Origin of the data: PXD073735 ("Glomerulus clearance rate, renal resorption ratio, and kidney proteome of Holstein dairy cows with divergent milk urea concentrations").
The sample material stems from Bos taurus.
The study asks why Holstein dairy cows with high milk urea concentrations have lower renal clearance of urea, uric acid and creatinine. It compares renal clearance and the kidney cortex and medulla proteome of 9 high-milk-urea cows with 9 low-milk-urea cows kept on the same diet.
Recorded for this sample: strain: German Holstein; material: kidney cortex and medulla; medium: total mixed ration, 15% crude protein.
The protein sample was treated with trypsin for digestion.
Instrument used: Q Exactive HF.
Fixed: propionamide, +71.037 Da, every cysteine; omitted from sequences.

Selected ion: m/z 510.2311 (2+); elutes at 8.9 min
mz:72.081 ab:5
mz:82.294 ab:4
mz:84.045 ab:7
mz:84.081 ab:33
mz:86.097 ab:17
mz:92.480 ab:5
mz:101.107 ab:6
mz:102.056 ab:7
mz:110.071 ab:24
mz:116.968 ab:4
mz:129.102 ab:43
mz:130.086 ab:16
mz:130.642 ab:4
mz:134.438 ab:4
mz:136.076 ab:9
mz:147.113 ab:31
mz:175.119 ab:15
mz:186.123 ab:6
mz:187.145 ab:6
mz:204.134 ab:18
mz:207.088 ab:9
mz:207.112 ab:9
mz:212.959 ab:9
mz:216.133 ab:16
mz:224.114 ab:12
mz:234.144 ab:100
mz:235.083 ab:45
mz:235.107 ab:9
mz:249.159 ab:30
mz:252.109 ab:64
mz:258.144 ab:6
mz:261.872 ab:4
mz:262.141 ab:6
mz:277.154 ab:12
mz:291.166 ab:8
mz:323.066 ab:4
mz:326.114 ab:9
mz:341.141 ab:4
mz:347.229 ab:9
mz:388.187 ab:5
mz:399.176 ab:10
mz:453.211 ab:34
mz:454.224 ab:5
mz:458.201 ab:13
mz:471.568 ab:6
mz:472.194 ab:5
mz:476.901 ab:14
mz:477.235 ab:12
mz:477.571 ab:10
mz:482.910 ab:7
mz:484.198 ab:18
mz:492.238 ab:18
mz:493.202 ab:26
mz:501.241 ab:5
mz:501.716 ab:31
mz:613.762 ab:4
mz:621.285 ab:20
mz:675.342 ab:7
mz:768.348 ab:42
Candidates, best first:
#1 NHFESNSGK, 0.99
Mods: none
Elemental formula: C42H62N14O16
Calculated mass: 1018.4468 Da
Precursor error: +0.8 ppm
Explained intensity: 52%
Backbone bonds with an ion: 7 of 8
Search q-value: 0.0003
Protein: Leucine--tRNA ligase, cytoplasmic (LARS1, A0A3S5ZPT9)
Location: 957-965
Precursor neutral mass: 1018.448 Da
Order not fixed by the main ion series: S5-N6
Identified fragments: 84.045 immonium E-H2O, 84.081 immonium K-NH3, 101.107 immonium K, 102.056 immonium E, 110.071 immonium H, 129.102 y1-H2O, 130.086 y1-NH3, 147.113 y1, 186.123 y2-H2O, 204.134 y2, 224.114 a2, 235.083 b2-NH3, 252.109 b2, 291.166 y3, 388.187 y4-NH3, 399.176 b3, 453.211 y8++, 492.238 y5, 501.716 precursor-NH3++, 621.285 y6, 768.348 y7